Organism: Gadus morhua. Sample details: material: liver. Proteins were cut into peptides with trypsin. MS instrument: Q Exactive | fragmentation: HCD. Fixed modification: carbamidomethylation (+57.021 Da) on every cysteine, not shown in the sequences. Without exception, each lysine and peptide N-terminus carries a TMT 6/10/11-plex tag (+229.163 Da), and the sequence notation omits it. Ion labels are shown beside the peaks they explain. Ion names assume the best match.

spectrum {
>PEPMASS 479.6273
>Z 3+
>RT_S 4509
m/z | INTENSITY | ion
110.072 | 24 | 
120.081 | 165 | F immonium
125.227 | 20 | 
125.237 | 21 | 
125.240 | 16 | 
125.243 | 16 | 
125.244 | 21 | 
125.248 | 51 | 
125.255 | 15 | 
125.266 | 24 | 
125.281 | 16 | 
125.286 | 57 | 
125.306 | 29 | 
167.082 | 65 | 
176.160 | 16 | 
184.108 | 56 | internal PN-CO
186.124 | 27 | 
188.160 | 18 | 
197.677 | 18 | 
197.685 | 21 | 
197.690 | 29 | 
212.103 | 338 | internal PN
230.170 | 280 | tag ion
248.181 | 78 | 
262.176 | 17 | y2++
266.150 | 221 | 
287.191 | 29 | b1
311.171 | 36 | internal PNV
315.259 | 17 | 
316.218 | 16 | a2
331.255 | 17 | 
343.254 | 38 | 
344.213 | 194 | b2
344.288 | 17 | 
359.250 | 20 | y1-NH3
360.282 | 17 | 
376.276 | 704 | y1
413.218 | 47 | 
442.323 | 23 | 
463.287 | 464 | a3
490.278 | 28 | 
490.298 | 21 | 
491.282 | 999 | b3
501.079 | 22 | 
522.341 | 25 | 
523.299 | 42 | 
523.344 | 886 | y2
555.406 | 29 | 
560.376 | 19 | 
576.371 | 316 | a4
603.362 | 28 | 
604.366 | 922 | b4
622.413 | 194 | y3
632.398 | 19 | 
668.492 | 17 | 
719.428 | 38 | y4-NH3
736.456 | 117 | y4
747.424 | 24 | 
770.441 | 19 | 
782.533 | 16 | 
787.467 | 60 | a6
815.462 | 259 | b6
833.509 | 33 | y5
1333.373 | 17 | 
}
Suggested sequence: GGFLPNVFK
Posterior probability: 99%
Lower-ranked matches: none
Molecular formula: C64[13C]8H111N13[15N]2O15 | Share of listed intensity explained: 82% | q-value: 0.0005 | Precursor neutral mass: 1435.860 Da